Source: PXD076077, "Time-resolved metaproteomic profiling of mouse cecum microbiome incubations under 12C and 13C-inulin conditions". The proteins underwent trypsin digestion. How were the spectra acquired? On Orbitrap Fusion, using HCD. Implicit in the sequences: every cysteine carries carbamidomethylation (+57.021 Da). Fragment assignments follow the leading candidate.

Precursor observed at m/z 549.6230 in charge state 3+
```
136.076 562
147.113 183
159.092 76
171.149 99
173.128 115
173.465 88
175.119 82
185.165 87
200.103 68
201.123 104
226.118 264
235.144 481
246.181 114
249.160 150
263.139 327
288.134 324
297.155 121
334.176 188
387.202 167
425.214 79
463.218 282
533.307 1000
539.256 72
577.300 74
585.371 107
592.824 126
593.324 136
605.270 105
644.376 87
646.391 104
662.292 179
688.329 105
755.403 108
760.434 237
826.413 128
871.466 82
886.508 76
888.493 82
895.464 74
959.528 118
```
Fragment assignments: Y immonium = 136.08, y1 = 147.11, W immonium = 159.09, int(QA) = 200.10, int(PQ) = 226.12, a2 = 235.14, y2 = 246.18, b2 = 263.14, int(PW(kyn)) = 288.13, int(PQA) = 297.16, b3 = 334.18, int(PW(kyn)V) = 387.20, int(PQAQ) = 425.21, b4 = 463.22, y4 = 533.31, int(PQAQN) = 539.26, y10 2+ = 592.82, y10 2+ 13C = 593.32, y5 = 646.39, b6 = 688.33, y6 = 760.43, y7-NH3 = 871.47, y7 = 888.49, y8 = 959.53
Candidate peptides:
- VYAEPQAQNIPW(kyn)VK (fairly high)
Matched intensity: 76% | Backbone bonds with an ion: 10 of 13 | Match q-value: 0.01 | Precursor neutral mass: 1645.847 Da